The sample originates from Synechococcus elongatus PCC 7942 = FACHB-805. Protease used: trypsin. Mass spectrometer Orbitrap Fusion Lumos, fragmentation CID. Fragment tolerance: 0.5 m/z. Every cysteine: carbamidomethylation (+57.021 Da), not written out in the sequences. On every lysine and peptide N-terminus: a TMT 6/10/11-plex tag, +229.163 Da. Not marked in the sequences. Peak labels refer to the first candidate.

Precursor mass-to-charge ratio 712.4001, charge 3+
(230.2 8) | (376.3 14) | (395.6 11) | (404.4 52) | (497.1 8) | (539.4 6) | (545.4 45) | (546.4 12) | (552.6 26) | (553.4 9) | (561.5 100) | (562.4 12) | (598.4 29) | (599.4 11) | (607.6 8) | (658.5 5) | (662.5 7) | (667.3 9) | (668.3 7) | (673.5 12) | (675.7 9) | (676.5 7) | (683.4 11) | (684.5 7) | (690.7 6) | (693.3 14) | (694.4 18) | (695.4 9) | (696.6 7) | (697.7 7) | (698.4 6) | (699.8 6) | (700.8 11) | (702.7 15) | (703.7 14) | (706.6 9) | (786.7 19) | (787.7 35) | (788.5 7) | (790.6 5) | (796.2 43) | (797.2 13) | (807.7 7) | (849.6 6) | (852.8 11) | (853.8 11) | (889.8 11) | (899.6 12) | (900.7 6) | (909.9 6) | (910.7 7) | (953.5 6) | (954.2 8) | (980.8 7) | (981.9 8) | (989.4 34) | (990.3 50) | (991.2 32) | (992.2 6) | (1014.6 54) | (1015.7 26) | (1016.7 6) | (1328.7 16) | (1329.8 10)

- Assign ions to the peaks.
  y1 376.3; y4 807.7; y4++ 404.4; y7++ 561.5; y9++ 675.7; y11++ 796.2; y12++ 853.8; b3 545.4; b4 673.5; b6 899.6; b7 1014.6; b9++ 607.6; b10 1328.7; y3-NH3 662.5; y4-NH3 790.6; b9-H2O++ 598.4; parent-H2O+++ 706.6; b3 isotope 546.4; b6 isotope 900.7; b7 isotope 1015.7; b10 isotope 1329.8

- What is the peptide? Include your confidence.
  SLDQLLDQADQFRK - very strong, 99%

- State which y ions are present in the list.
  y1, y4, y7, y9, y11 and y12.

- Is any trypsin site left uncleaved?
  Yes, 1; the enzyme did not cut after R13.

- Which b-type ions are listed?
  b3, b4, b6, b7, b9 and b10.

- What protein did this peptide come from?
  Chaperone protein ClpB 1 (clpB1, P53533), residues 88 to 101 (not unique: other genes encoding it, 1).